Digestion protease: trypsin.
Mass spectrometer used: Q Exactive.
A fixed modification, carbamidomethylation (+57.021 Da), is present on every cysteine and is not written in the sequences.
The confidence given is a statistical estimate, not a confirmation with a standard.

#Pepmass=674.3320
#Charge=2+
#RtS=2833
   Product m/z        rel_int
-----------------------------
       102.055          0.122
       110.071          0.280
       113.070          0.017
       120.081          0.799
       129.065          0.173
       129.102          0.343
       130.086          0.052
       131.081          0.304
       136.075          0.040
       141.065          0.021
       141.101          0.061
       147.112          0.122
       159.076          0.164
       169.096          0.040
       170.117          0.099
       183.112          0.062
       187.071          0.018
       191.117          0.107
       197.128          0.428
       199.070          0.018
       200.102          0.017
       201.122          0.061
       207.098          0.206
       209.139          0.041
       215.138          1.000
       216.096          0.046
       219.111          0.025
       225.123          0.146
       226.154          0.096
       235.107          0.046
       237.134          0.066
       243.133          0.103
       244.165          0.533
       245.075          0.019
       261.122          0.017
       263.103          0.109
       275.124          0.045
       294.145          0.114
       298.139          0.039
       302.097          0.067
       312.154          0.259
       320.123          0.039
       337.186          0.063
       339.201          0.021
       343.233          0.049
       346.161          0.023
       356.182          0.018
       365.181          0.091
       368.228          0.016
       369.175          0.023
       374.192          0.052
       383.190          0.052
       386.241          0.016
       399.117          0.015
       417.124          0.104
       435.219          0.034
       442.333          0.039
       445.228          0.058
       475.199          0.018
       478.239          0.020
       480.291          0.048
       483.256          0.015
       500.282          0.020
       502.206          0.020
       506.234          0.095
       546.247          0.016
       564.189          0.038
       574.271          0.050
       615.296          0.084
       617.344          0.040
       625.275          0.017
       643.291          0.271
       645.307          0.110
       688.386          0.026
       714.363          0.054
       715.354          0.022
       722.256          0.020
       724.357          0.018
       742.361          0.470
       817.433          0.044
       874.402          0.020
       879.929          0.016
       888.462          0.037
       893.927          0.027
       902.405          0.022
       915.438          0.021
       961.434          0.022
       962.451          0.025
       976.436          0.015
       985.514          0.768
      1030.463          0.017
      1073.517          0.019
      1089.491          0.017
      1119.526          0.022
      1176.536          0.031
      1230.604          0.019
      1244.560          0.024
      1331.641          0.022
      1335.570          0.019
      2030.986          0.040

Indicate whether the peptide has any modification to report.
Yes, the peptide is modified: oxidation on M3.

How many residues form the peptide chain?
Residue count: 12.

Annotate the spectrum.
102.055 imm. E, 110.071 imm. H, 129.102 y1-H2O, 130.086 y1-NH3, 147.112 y1, 199.070 b2-NH3, 216.096 b2, 226.154 y2-H2O, 244.165 y2, 298.139 int PAE, 343.233 y3, 346.161 int AHH, 369.175 int PAEA, 374.192 int HHV, 445.228 int AHHV, 475.199 int EAHH, 480.291 y4, 506.234 int PAEAH, 615.296 y11-NH3++, 617.344 y5, 643.291 int PAEAHH, 688.386 y6, 817.433 y7, 888.462 y8, 985.514 y9

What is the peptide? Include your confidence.
TNM[+15.9949]PAEAHHVPK 90%

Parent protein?
Flagellar motor switch protein FliN (HMPREF9195_01569, A0AA87NQ02, Treponema medium), residues 155 to 166.

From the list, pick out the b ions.
b2.

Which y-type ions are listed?
y1, y2, y3, y4, y5, y6, y7, y8 and y9.